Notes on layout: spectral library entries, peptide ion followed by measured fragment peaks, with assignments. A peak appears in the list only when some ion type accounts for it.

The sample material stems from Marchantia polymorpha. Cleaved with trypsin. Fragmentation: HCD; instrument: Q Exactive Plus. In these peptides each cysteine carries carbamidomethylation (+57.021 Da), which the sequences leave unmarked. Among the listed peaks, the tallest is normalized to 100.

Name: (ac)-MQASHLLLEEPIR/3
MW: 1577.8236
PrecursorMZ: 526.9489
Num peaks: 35
101.071 44 imm(Q)
102.055 30 imm(E)
104.053 70 imm(M)
110.071 23 imm(H)
146.063 100 a1
174.058 62 b1
175.119 35 y1
193.131 19 y3++
215.138 8 internal-LE-CO
225.098 14 internal-SH
243.132 10 internal-LE
251.150 10 internal-HL
296.134 21 internal-ASH
302.116 17 b2
338.182 11 internal-SHL
368.228 15 y3-NH3
385.255 92 y3
409.218 14 internal-ASHL
496.289 10 y4-H2O
514.297 59 y4
560.327 22 y9++
579.233 8 b5-H2O
597.243 29 b5
603.845 12 y10++
625.331 11 y5-H2O
639.362 14 y11++
643.339 86 y5
694.386 40 y12-H2O++
694.882 74 y12-NH3++
703.392 14 y12++
710.326 47 b6
756.423 79 y6
823.408 32 b7
869.507 64 y7
982.591 37 y8
Confidence: confident

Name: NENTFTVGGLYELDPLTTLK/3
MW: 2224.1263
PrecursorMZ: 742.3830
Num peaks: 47
102.055 10 imm(E)
120.081 11 imm(F)
129.102 4 y1-H2O
136.075 100 imm(Y)
147.112 11 y1
173.128 4 internal-TV-CO
183.149 6 internal-PL-CO
201.123 6 internal-TV
211.144 4 internal-PL
215.139 5 internal-LT
216.097 9 a2
226.081 5 b2-H2O
228.134 6 internal-GGL
229.118 4 internal-LD
244.091 15 b2
260.196 5 y2
265.118 17 internal-YE-CO
293.112 33 internal-YE
294.180 5 internal-PLT-H2O
312.189 4 internal-PLT
336.716 10 y6++
358.132 4 b3
361.244 10 y3
441.173 4 b4-H2O
459.182 8 b4
462.294 15 y4
521.223 4 internal-YELD
588.236 6 b5-H2O
654.419 4 y6-H2O
672.427 88 y6
689.289 7 b6-H2O
690.278 4 b6-NH3
707.295 8 b6
787.452 46 y7
788.347 6 b7-H2O
789.339 5 b7-NH3
900.536 40 y8
902.393 9 b9-H2O
903.390 13 b9-NH3
920.404 9 b9
1011.568 6 y9-H2O
1015.474 7 b10-H2O
1016.461 8 b10-NH3
1029.579 41 y9
1033.490 8 b10
1192.645 30 y10
1419.774 4 y13
Confidence: confident

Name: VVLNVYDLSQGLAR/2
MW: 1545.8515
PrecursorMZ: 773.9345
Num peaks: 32
101.071 4 imm(Q)
136.075 4 imm(Y)
171.149 44 a2
175.119 11 y1
186.123 10 internal-NV-CO
199.144 63 b2
200.145 3 b2 iso1
213.159 3 internal-VL
214.118 8 internal-NV
228.134 37 internal-LN
246.155 7 y2
312.227 12 b3
327.201 25 internal-VLN
377.182 2 internal-NVY
398.275 7 a4
409.242 7 b4-NH3
416.259 10 y4
426.270 26 b4
497.345 3 a5
508.313 5 b5-NH3
525.339 11 b5
544.316 10 y5
631.350 27 y6
744.437 27 y7
765.414 3 prec-NH3++
859.461 40 y8
1005.497 3 y9-NH3
1022.523 100 y9
1121.592 28 y10
1235.633 34 y11
1331.686 5 y12-NH3
1348.719 22 y12
Confidence: confident